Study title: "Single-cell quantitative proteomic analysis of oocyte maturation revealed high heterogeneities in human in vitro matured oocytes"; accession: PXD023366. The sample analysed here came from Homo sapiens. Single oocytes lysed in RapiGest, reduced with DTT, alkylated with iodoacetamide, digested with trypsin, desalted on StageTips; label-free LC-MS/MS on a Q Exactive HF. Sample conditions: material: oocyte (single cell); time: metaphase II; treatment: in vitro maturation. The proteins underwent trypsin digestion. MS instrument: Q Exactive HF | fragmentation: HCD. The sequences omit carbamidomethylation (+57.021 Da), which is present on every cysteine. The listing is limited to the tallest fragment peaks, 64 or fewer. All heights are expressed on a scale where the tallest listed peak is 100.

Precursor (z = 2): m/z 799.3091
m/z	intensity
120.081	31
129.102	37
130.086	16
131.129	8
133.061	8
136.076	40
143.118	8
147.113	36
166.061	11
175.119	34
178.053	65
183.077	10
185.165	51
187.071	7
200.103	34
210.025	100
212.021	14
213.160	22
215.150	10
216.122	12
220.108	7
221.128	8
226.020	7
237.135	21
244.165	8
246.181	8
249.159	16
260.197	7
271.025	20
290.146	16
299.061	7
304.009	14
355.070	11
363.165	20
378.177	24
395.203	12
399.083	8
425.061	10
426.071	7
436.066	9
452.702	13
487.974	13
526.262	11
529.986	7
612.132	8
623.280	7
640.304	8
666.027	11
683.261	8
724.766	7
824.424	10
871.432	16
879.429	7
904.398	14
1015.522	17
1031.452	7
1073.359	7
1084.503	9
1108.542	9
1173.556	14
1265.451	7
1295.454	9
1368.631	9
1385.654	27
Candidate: NEQDAYAINSYTR with an iron(III) ion in place of three protons (+52.911 Da); the site is not settled, 0.40
Observed mass: 1596.604 Da
Ion assignments:
120.081	31	none
129.102	37	none
130.086	16	none
131.129	8	none
133.061	8	none
136.076	40	imm(Y)
143.118	8	none
147.113	36	none
166.061	11	none
175.119	34	y1
178.053	65	none
183.077	10	none
185.165	51	none
187.071	7	none
200.103	34	none
210.025	100	none
212.021	14	none
213.160	22	none
215.150	10	none
216.122	12	none
220.108	7	none
221.128	8	none
226.020	7	none
237.135	21	none
244.165	8	none
246.181	8	none
249.159	16	none
260.197	7	none
271.025	20	none
290.146	16	none
299.061	7	none
304.009	14	none
355.070	11	none
363.165	20	none
378.177	24	none
395.203	12	none
399.083	8	none
425.061	10	b3
426.071	7	none
436.066	9	none
452.702	13	none
487.974	13	none
526.262	11	y4
529.986	7	none
612.132	8	none
623.280	7	y5-NH3
640.304	8	y5
666.027	11	none
683.261	8	none
724.766	7	none
824.424	10	y7
871.432	16	none
879.429	7	none
904.398	14	none
1015.522	17	none
1031.452	7	none
1073.359	7	none
1084.503	9	none
1108.542	9	none
1173.556	14	y10
1265.451	7	none
1295.454	9	none
1368.631	9	none
1385.654	27	none